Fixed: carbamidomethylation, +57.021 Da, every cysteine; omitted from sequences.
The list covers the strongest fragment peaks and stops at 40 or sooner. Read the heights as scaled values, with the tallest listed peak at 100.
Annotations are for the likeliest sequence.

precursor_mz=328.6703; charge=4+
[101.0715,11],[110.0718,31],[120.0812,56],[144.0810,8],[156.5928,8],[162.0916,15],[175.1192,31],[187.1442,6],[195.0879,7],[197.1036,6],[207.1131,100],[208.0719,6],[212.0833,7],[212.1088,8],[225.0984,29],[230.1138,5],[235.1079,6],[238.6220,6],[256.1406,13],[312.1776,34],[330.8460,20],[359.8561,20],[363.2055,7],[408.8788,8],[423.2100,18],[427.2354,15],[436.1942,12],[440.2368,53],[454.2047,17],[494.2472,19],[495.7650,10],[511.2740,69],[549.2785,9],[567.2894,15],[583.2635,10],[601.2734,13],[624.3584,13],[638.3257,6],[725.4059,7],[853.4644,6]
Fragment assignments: 101.0715 = imm Q; 110.0718 = imm H; 120.0812 = imm F; 156.5928 = y2^2; 175.1192 = y1; 195.0879 = internal-HG; 197.1036 = internal-SH-28; 207.1131 = a2; 212.1088 = y3-17^2; 225.0984 = internal-SH; 230.1138 = internal-GAT; 235.1079 = b2; 256.1406 = y4^2; 312.1776 = y2; 330.8460 = y9^3; 359.8561 = y10^3; 363.2055 = y6^2; 408.8788 = y11^3; 423.2100 = y3-17; 427.2354 = y8^2; 440.2368 = y3; 494.2472 = y4-17; 495.7650 = y9^2; 511.2740 = y4; 624.3584 = y5; 725.4059 = y6; 853.4644 = y8
Best candidate: SFSHGATLAQHR, 0.99
Mods: none | Mass error: +3.1 ppm | Matched intensity: 82% | Backbone bonds with an ion: 10 of 11 | From protein: Zinc finger protein 358 (ZNF358, Q9NW07) | Location: 187-198 | Neutral mass: 1310.652 Da

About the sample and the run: Sample species: Homo sapiens. Proteins were digested with trypsin. Fragmentation was carried out by HCD.